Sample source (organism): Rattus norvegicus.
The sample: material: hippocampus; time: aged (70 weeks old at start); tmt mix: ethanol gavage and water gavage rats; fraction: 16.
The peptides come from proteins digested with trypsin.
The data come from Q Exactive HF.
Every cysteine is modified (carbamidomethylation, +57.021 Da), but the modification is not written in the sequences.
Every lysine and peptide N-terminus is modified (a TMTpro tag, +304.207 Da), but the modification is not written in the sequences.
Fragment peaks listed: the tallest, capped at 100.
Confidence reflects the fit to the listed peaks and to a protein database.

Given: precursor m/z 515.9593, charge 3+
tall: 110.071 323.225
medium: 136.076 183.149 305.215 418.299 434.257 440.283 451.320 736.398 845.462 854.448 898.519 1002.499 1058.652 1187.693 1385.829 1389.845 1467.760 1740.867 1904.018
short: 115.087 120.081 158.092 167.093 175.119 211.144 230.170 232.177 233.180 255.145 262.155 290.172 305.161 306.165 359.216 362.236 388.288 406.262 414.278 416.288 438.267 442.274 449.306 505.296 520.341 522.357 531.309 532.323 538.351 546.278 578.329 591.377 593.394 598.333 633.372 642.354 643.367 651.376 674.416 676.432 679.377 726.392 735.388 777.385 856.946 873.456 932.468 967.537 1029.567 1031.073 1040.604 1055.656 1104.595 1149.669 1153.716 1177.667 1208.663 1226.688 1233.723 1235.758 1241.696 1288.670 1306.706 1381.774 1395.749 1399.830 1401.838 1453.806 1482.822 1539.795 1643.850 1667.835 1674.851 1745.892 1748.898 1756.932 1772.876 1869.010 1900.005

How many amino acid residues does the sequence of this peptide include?
Peptide length = 9 residues.

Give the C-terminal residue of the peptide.
That is arginine (R).

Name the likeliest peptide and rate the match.
1. HHLQQLFYR, 99%

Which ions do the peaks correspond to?
immonium H = 110.071 | immonium F = 120.081 | immonium Y = 136.076 | y1-NH3 = 158.092 | y1 = 175.119 | b2(2+) = 290.172 | tag ion = 305.215 | a1 = 414.278 | b1 = 442.274 | b6(2+) = 531.309 | y4 = 598.333 | y5 = 726.392 | y6 = 854.448 | y7 = 967.537 | y8 = 1104.595

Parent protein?
Zinc transporter ZIP6 (Slc39a6, Q4V887), residues 56 to 64.

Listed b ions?
b1, b2 and b6.